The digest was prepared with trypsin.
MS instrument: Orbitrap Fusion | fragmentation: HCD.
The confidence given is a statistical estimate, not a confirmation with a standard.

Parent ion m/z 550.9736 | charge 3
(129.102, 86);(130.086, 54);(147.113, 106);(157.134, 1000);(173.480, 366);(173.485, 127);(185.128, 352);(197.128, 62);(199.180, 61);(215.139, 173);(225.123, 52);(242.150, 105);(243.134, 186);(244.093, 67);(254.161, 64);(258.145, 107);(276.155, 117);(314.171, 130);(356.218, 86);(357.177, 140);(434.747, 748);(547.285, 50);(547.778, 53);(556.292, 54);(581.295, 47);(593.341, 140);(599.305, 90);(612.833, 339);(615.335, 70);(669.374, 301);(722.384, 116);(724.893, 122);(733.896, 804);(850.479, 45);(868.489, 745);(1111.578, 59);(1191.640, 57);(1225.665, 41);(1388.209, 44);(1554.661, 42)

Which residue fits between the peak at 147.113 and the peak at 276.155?
Gap: 129.042 | Match: glutamate (E) | Residue mass: 129.043

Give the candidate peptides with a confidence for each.
AIELLQDPRPLEEK, 99%

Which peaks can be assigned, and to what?
157.13 a2
733.90 y12^2
434.75 y7^2
868.49 y7
185.13 b2
612.83 y10^2
669.37 y11^2
243.13 int(IE)
215.14 int(IE-CO)
357.18 int(LQD)
593.34 int(PRPLE)
314.17 b3
724.89 y12-H2O^2
276.16 y2
722.38 int(PRPLEE)
258.15 y2-H2O
147.11 y1
242.15 int(LQ)
129.10 y1-H2O
356.22 int(IEL)
615.34 y5
244.09 int(QD)
254.16 int(PR)
1111.58 y9
556.29 y9^2
130.09 y1-NH3
547.78 y9-NH3^2
225.12 int(IE-H2O)
547.29 y9-H2O^2
850.48 y7-H2O

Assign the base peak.
The peak at m/z 157.134 is assigned to a2, which represents the first 2 residues (AI), charge 1+, minus CO.

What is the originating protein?
Uncharacterized protein (CHLRE_03g145507v5, A8J311), residues 77 to 90.